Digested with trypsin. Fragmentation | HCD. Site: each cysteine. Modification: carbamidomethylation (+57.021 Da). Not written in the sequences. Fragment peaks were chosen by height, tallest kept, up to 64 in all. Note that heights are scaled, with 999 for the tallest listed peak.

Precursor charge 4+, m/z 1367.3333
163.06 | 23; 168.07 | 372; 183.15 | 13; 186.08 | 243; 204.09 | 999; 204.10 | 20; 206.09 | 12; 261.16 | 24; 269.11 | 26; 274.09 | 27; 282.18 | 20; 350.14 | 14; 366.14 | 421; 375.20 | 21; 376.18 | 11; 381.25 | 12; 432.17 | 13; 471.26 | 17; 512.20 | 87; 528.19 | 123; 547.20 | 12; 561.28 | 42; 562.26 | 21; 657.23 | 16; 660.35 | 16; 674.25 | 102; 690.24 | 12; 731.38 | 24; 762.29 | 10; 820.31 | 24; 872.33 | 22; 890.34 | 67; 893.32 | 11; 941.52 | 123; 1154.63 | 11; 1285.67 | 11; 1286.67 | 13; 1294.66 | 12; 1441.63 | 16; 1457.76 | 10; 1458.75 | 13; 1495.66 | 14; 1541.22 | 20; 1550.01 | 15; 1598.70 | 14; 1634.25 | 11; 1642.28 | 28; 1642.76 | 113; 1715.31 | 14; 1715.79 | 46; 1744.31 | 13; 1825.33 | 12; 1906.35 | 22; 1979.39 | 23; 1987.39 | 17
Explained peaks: -
Call: unassigned
Precursor neutral mass: 5465.304 Da